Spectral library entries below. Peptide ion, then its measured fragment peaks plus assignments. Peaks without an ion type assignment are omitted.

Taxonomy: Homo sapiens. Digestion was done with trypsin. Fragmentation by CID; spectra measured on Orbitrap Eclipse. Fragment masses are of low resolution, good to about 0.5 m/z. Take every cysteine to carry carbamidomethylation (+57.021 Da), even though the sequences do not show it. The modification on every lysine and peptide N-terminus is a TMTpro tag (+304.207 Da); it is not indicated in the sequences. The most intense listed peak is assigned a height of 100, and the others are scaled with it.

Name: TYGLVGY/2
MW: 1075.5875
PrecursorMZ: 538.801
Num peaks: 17
182.05 10 y1
239.12 34 y2
338.16 16 y3
406.27 3 b1
451.31 5 y4
452.30 2 y4 isotope
508.21 2 y5
529.84 28 prec-H2O^2+
569.35 2 b2
626.41 4 b3
671.44 3 y6
739.41 50 b4
740.44 8 b4 isotope
838.51 100 b5
839.52 20 b5 isotope
895.55 31 b6
896.55 7 b6 isotope
Posterior probability: 99%

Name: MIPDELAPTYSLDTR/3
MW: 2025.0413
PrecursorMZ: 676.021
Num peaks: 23
276.15 7 y2
445.85 15 b5^2+
476.83 73 y8^2+
502.38 75 b6^2+
512.41 16 y9^2+
537.84 100 b7^2+
549.35 13 b2
550.20 5 b2 isotope
591.36 7 y5
618.31 10 a3
709.30 9 b10-H2O^2+
754.34 7 y6
890.46 30 b5
891.47 6 b5 isotope
934.49 10 y8-H2O
935.60 6 y8-H2O isotope
952.50 92 y8
953.47 31 y8 isotope
1003.54 10 b6
1023.57 13 y9
1024.52 5 y9 isotope
1074.60 33 b7
1075.62 9 b7 isotope
Posterior probability: 99%

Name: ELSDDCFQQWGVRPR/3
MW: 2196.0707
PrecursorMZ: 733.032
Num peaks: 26
272.20 4 y2
411.24 3 y3-NH3
434.25 6 b1
547.32 4 b2
567.31 9 y5-NH3
568.32 2 y5-NH3 isotope
584.37 2 y5
634.38 4 b3
667.55 100 y10^2+
725.01 14 y11^2+
749.39 20 b4
750.39 5 b4 isotope
753.39 5 y6-NH3
754.37 3 y6-NH3 isotope
826.04 4 y13^2+
864.42 35 b5
865.37 11 b5 isotope
882.64 19 y14^2+
963.69 14 b13^2+
1011.73 9 b14^2+
1024.43 8 b6
1025.43 3 b6 isotope
1171.55 3 b7
1299.58 2 b8
1333.67 3 y10
1334.61 3 y10 isotope
Posterior probability: 99%